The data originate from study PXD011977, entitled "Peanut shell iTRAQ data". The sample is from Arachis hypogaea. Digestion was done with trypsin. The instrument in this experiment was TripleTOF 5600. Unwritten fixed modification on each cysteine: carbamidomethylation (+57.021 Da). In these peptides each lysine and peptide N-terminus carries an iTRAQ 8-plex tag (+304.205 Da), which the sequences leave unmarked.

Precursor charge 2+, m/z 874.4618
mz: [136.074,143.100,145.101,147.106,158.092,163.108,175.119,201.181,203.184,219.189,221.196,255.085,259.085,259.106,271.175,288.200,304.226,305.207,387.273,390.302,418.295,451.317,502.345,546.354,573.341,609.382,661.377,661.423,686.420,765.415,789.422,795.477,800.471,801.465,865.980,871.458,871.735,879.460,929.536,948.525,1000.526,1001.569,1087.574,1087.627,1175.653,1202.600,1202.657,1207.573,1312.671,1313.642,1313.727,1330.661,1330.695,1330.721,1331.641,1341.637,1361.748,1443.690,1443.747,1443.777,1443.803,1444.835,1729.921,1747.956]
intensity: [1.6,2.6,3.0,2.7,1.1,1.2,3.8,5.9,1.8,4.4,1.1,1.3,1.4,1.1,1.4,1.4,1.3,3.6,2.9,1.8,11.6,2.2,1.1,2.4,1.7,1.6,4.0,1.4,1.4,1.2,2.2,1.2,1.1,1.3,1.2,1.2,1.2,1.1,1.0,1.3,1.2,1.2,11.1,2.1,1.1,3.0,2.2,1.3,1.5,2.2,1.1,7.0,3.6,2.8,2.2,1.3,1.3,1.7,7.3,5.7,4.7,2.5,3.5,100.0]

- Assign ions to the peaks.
  - 158.092: y_1-NH3
- 175.119: y_1
- 271.175: y_2-NH3
- 288.200: y_2
- 387.273: y_3
- 390.302: a_1
- 418.295: b_1
- 546.354: b_2
- 573.341: y_5
- 661.377: b_3
- 686.420: y_6
- 800.471: y_7
- 865.980: precursor-NH3++
- 1000.526: y_9
- 1087.574: y_10
- 1202.600: y_11
- 1312.671: y_12-H2O
- 1313.642: y_12-NH3
- 1330.661: y_12
- 1443.747: b_11-NH3
- 1747.956: precursor

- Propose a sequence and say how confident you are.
  IQDSAENLGEVLR - 99%

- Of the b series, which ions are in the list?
  b1, b2 and b3.